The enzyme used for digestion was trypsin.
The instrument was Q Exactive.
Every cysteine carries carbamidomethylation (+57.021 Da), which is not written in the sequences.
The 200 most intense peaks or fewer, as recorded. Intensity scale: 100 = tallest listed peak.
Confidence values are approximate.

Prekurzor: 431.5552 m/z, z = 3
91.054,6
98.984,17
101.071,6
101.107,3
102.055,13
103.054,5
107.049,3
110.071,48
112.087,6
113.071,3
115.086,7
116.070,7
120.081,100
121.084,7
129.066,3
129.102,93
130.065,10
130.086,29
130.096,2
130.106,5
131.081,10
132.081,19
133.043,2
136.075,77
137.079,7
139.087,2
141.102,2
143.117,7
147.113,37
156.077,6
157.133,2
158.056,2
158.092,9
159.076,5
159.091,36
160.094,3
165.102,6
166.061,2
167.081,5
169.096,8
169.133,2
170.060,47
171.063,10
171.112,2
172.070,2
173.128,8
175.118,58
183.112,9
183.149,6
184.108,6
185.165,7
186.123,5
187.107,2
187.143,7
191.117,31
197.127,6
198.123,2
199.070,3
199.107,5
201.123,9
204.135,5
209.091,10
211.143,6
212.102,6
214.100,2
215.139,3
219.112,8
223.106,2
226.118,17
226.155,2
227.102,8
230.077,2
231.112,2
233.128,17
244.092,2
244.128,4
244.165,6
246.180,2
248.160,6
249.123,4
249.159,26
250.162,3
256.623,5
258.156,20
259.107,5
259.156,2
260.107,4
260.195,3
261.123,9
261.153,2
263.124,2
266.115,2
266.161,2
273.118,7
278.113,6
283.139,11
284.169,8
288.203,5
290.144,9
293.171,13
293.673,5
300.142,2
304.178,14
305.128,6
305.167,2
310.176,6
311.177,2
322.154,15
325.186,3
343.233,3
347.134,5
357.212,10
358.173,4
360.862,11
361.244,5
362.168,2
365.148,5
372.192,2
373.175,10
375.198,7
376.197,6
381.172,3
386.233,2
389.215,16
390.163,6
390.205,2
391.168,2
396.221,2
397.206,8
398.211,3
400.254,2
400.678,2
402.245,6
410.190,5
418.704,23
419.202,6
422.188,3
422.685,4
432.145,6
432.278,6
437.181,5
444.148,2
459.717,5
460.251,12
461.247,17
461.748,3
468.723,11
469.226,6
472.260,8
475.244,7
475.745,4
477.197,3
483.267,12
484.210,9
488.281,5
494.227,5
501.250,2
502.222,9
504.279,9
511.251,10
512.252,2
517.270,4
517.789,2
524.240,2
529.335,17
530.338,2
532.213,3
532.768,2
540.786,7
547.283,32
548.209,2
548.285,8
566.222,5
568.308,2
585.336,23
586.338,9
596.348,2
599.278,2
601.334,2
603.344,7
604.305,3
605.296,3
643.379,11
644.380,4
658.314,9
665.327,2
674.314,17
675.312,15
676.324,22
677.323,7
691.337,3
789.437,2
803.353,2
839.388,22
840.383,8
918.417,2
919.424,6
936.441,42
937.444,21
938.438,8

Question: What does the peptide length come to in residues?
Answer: It contains 11 residues.

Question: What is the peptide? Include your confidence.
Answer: IDKPYESAVDR
Chance of being right: 99%

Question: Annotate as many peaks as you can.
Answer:
136.075: immonium Y
175.118: y(1)
936.441: y(8)
547.283: y(5)
839.388: y(7)
676.324: y(6)
937.444: y(8) 13C
389.215: y(3)
102.055: immonium E
460.251: y(4)
468.723: y(8)++
357.212: b(3)
201.123: a(2)
290.144: y(2)
158.092: y(1)-NH3
658.314: y(6)-H2O
548.285: y(5) 13C
677.323: y(6) 13C
137.079: immonium Y 13C
273.118: y(2)-NH3
390.163: int PYE
469.226: y(8)++ 13C
112.087: immonium R-NH3
459.717: y(8)-H2O++
477.197: int PYES
101.107: immonium K
532.768: y(9)++
391.168: int PYE 13C

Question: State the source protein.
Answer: Flavin reductase like domain-containing protein (MEDL_34608, A0A8S3SWM5), residues 108 to 118.